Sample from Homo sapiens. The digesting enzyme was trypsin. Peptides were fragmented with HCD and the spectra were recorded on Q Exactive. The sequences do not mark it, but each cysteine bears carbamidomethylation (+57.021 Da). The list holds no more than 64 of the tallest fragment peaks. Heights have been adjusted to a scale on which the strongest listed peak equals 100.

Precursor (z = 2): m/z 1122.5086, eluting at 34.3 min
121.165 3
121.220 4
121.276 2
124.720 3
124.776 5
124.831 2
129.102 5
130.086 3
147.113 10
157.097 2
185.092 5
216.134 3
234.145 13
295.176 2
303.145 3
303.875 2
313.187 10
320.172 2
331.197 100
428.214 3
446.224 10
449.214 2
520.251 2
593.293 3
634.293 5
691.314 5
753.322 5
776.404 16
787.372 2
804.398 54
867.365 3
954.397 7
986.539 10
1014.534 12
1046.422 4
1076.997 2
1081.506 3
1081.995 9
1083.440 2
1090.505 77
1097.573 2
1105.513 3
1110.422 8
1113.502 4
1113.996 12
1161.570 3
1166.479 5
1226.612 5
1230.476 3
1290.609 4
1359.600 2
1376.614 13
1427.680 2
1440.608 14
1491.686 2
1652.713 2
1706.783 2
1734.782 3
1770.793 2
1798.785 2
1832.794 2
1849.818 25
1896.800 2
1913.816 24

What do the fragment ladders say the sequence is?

Neutral precursor mass: 2243.003 Da, from m/z 1122.5086 at charge 2+.

y ladder as read from the C-terminus, with water plus a proton (19.018) as the base:
y1 147.113: +128.095 = K
y2 234.145: +87.032 = S
y3 331.197: +97.052 = P
y4 446.224: +115.027 = D
y5 593.293: +147.069 = F
y6 753.322: +160.029 = C(+57.02)
y7 867.365: +114.043 = N
y8 954.397: +87.032 = S
y9 1083.440: +129.043 = E
y10 1230.476: +147.036 = M(+15.99)
y12 1440.608: +210.132 = a gap that may be L/I + P (this step gives no order)
What is left from the last y ion to MH+: 803.40 = a gap that this step does not resolve

b series from the N-terminal end, starting value H+ (1.007):
b2 320.172: +319.165 = a gap that may be R + Y (this step gives no order)
b3 449.214: +129.042 = E
b4 520.251: +71.037 = A
b5 634.293: +114.042 = N
b6 691.314: +57.021 = G
b7 804.398: +113.084 = L/I
b9 1014.534: +210.136 = a gap that may be L/I + P (this step gives no order)
b10 1161.570: +147.036 = M(+15.99)
b11 1290.609: +129.039 = E
b13 1491.686: +201.077 = a gap that may be N + S (this step gives no order)
b15 1798.785: +307.099 = a gap that may be C(+57.02) + F (this step gives no order)
b16 1913.816: +115.031 = D
From the end of the b ladder to the whole peptide (MH+, less water): 312.18 = tentatively R + R

Reading, N- to C-terminus: <gap 319.165>EANGL<gap 210.136>M(ox)ESNCFDPSK (unresolved stretches are given as masses). Any L could be I.

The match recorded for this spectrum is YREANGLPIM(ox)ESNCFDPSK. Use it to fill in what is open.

The gap of 319.165 is YR, calculated 319.164.
The gap of 210.136 is PI, calculated 210.137.
Total: 2242.999 Da calculated, 2243.003 Da from the precursor.

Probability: 99%
Peak labels: y1-H2O 129.102 | y1-NH3 130.086 | y1 147.113 | int. PS-CO 157.097 | int. PS 185.092 | y2-H2O 216.134 | y2 234.145 | b2-NH3 303.145 | y3-H2O 313.187 | b2 320.172 | y3 331.197 | y4-H2O 428.214 | y4 446.224 | b3 449.214 | b4 520.251 | y5 593.293 | b5 634.293 | b6 691.314 | y6 753.322 | a7 776.404 | b7-NH3 787.372 | b7 804.398 | y7 867.365 | y8 954.397 | a9 986.539 | b9 1014.534 | y9 1083.440 | p-CH4SO^2 1090.505 | b10-CH4SO 1097.573 | p-H2O^2 1113.502 | p-NH3^2 1113.996 | b10 1161.570 | y10-CH4SO 1166.479 | b11-CH4SO 1226.612 | y10 1230.476 | b11 1290.609 | y12-CH4SO 1376.614 | b13-CH4SO 1427.680 | y12 1440.608 | b13 1491.686 | b15-CH4SO 1734.782 | a15 1770.793 | b15 1798.785 | b16-CH4SO 1849.818 | b16-NH3 1896.800 | b16 1913.816